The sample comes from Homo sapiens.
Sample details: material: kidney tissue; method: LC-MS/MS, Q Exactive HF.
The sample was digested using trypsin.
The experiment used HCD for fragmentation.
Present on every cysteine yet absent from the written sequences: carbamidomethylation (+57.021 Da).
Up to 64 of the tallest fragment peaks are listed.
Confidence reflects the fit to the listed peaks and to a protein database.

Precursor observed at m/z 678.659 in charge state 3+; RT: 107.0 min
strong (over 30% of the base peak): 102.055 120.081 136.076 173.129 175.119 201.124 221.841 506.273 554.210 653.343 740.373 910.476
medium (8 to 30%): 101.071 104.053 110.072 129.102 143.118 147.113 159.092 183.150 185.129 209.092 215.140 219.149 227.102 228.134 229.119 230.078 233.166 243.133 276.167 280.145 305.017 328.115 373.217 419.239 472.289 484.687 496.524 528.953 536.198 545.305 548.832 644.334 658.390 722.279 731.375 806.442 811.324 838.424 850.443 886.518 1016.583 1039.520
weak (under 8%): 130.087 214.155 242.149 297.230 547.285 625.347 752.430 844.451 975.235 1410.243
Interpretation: [-17.0265]-QPEDTWAALEGLSFSPFR
Conf.: 99%
Chemical formula: C94H132N22O29
Theoretical neutral mass: 2032.9531 Da
Intensity explained: 53%
Bonds covered: 10 of 17
Source protein: E3 ubiquitin-protein ligase RNF213 (RNF213, Q63HN8)
Precursor neutral mass: 2032.955 Da
Stretches of unproven order: Q1-P2, E3-T5, W6-A7, A8-L9, G11-L12, P16-F17
Peak assignments: 101.071 imm(Q), 102.055 imm(E), 120.081 imm(F), 159.092 imm(W), 173.129 int(LS-CO), 175.119 y1, 185.129 int(AL), 201.124 int(LS), 209.092 b2, 215.140 int(LE-CO), 227.102 int(PE), 243.133 int(LE), 419.239 y3, 506.273 y4, 536.198 b5-H2O, 554.210 b5, 653.343 y5, 722.279 b6-H2O, 740.373 y6, 811.324 b7, 910.476 y8, 1039.520 y9